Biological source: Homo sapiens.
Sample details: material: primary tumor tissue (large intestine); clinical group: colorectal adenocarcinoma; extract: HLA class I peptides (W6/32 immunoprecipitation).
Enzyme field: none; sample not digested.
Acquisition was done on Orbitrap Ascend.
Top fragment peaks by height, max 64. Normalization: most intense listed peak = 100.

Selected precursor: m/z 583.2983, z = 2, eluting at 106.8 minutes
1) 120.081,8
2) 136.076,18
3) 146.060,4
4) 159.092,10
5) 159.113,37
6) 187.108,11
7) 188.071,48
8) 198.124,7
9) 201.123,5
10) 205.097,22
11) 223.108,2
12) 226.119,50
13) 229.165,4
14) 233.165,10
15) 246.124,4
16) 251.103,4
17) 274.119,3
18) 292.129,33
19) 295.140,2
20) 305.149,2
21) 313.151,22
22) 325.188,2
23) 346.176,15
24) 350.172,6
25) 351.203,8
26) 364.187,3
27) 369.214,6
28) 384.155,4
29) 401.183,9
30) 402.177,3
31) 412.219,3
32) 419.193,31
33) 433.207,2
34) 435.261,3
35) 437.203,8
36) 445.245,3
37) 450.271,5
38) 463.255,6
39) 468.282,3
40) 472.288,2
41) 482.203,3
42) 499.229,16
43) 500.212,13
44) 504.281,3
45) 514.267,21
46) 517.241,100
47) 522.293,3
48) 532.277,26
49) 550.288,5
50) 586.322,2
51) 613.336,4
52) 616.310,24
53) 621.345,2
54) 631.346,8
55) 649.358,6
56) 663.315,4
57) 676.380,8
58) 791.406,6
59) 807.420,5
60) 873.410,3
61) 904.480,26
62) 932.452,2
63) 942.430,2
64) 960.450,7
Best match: SVYSIVPQSW
Probability: 0.99
Theoretical neutral mass: 1164.5815 Da | Precursor mass error: +0.4 ppm | Explained intensity: 69% | Bonds covered: 7 of 9 | Source protein: La-related protein 4 (LARP4, Q71RC2) | Location: 318-327 | Protein's organism: Homo sapiens | Precursor neutral mass: 1164.582 Da | Order taken from the database: S1-V2, P7-Q8
Interpreted peaks: 136.076 imm. Y | 159.092 imm. W | 159.113 a(2) | 187.108 b(2) | 198.124 internal PQ-CO | 201.123 internal SI | 205.097 y(1) | 223.108 internal YS-CO | 226.119 internal PQ | 251.103 internal YS | 274.119 y(2)-H2O | 292.129 y(2) | 295.140 internal PQS-H2O | 313.151 internal PQS | 325.188 internal VPQ | 346.176 internal YSI-H2O | 350.172 b(3) | 364.187 internal YSI | 402.177 y(3)-H2O | 412.219 internal VPQS | 419.193 b(4)-H2O | 437.203 b(4) | 463.255 internal VYSI | 499.229 y(4)-H2O | 500.212 y(4)-NH3 | 517.241 y(4) | 522.293 a(5) | 532.277 b(5)-H2O | 550.288 b(5) | 616.310 y(5) | 631.346 b(6)-H2O | 649.358 b(6)